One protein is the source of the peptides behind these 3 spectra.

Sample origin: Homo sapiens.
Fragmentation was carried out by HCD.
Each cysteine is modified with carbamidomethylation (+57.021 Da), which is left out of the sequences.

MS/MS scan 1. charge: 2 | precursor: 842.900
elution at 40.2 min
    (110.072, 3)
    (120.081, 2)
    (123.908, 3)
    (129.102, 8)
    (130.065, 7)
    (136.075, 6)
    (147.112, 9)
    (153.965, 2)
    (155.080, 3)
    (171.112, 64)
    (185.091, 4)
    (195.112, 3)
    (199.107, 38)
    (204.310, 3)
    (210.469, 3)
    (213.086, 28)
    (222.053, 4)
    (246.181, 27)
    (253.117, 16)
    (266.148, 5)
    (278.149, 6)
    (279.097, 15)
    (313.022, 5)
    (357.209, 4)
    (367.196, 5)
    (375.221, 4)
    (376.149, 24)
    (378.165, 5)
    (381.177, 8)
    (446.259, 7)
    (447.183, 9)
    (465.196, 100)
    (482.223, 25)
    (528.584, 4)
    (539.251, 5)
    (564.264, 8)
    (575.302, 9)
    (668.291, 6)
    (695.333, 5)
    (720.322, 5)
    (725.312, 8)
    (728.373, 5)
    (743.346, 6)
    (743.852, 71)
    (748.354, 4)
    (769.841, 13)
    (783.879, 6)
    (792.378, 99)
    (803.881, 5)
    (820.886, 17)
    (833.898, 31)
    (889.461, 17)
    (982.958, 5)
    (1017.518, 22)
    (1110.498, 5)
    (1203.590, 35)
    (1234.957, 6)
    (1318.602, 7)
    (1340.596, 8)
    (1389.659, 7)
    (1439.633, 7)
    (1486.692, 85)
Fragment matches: 792.378 (y16(2+)), 1486.692 (y15), 743.852 (y15(2+)), 171.112 (a2), 199.107 (b2), 1203.590 (y12), 833.898 (parent-H2O(2+)), 246.181 (y2), 482.223 (b5), 1017.518 (y10), 889.461 (y8), 769.841 (b16(2+)), 575.302 (y5), 147.112 (y1), 129.102 (y1-H2O), 725.312 (b8), 381.177 (int. PPAD), 1439.633 (b15), 1389.659 (y14), 446.259 (y4), 1318.602 (y13), 668.291 (b7), 278.149 (b3-H2O), 783.879 (y16-NH3(2+)), 367.196 (b4), 539.251 (b6), 1110.498 (b12), 720.322 (b15(2+)), 695.333 (y14(2+)), 266.148 (int. PPA), 357.209 (y3-H2O), 375.221 (y3), 195.112 (int. PP)
Hits:
1. TPPADGEGAGKEEAEVK (confidence 99%)

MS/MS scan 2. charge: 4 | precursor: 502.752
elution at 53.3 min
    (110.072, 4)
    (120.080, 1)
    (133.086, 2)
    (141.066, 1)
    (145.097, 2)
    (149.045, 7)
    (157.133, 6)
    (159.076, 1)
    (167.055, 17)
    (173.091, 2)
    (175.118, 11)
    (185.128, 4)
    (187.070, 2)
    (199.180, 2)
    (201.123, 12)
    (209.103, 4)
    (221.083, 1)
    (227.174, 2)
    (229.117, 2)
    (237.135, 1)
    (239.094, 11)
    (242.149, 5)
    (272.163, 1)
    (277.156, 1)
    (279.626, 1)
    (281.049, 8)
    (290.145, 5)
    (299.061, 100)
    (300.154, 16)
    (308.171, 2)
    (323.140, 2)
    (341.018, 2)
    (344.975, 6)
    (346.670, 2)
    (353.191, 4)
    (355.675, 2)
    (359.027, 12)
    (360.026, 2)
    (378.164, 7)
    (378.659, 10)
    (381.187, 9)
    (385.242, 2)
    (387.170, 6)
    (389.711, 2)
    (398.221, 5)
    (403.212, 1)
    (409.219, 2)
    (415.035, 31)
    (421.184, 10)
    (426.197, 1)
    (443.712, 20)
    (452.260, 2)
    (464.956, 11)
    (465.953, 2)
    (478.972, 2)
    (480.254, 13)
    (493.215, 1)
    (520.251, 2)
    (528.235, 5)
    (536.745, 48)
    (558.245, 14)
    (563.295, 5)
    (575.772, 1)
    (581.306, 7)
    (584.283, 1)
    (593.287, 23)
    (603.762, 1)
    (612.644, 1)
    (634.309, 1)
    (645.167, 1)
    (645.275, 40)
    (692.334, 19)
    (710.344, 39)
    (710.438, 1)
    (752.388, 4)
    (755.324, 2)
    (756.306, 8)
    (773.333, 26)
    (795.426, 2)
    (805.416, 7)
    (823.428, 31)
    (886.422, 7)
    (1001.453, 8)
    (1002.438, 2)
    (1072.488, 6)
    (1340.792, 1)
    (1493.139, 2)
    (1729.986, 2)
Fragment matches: 536.745 (y9(2+)), 645.275 (y5), 710.344 (b7), 823.428 (b8), 773.333 (y6), 593.287 (y10(2+)), 443.712 (y7(2+)), 692.334 (b7-H2O), 300.154 (int. LAD), 558.245 (y4), 480.254 (b5), 201.123 (int. VT), 175.118 (y1), 421.184 (y3), 378.659 (y6-NH3(2+)), 381.187 (b4), 756.306 (y6-NH3), 1001.453 (y8), 805.416 (b8-H2O), 581.306 (b6), 378.164 (y6-H2O(2+)), 886.422 (y7), 157.133 (int. LA-CO), 387.170 (y6(2+)), 1072.488 (y9), 242.149 (int. IQ), 563.295 (b6-H2O), 528.235 (y9-NH3(2+)), 290.145 (y2), 209.103 (int. AH), 110.072 (imm H), 185.128 (int. LA), 353.191 (a4), 323.140 (y5(2+)), 355.675 (b7(2+)), 199.180 (int. IL-CO), 145.097 (a2), 452.260 (a5), 346.670 (b7-H2O(2+)), 755.324 (y6-H2O), 227.174 (int. IL), 187.070 (int. AD), 229.117 (int. DI), 308.171 (int. AHV), 173.091 (b2), 409.219 (int. TAHV), 584.283 (y10-H2O(2+)), 159.076 (int. AD-CO), 237.135 (int. HV), 403.212 (b8-H2O(2+)), 279.626 (y4(2+)), 612.644 (y16(3+))
Hits:
1. ATAHVTEILADIQSHMDR (confidence 99%)

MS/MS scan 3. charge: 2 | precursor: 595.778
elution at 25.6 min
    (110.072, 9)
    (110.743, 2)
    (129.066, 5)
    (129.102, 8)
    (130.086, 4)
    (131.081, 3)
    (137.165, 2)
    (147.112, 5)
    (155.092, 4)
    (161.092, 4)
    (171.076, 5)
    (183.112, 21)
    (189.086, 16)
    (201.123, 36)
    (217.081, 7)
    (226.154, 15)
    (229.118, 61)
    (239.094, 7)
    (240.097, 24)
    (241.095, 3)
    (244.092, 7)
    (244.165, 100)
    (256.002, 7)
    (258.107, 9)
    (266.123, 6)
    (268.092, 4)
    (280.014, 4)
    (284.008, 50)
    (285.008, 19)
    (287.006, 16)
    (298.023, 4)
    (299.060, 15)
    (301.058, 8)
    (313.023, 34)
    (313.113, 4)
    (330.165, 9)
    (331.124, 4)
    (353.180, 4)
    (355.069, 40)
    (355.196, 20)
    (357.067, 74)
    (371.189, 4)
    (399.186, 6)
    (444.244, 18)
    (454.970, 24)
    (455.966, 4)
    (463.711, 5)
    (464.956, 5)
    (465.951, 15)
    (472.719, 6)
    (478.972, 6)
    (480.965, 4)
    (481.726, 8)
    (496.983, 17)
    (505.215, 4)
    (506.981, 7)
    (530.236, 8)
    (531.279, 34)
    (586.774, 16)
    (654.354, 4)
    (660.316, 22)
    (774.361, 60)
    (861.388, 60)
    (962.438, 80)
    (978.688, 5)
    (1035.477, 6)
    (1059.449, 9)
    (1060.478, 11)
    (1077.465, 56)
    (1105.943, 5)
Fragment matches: 244.165 (y2), 962.438 (y9), 229.118 (b2), 774.361 (y7), 861.388 (y8), 1077.465 (y10), 201.123 (a2), 531.279 (y5), 660.316 (y6), 355.196 (y3-H2O), 444.244 (y4), 586.774 (parent-H2O(2+)), 189.086 (int. TS), 226.154 (y2-H2O), 1059.449 (y10-H2O), 330.165 (b3), 129.102 (y1-H2O), 530.236 (y10-H2O(2+)), 481.726 (y9(2+)), 217.081 (int. DT), 244.092 (int. NE), 472.719 (y9-H2O(2+)), 399.186 (b4-H2O), 147.112 (y1), 171.076 (int. TS-H2O), 331.124 (int. SNE), 313.113 (int. SNE-H2O), 161.092 (int. TS-CO), 130.086 (y1-NH3)
Hits:
1. LDTSNESAEPK (confidence 99%)

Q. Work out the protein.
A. Tripartite motif-containing protein 44 (TRIM44, Q96DX7).

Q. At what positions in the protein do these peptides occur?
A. TPPADGEGAGKEEAEVK (68-84), ATAHVTEILADIQSHMDR (288-305), LDTSNESAEPK (317-327).

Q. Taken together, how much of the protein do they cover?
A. They cover 46 of 344 residues (13%).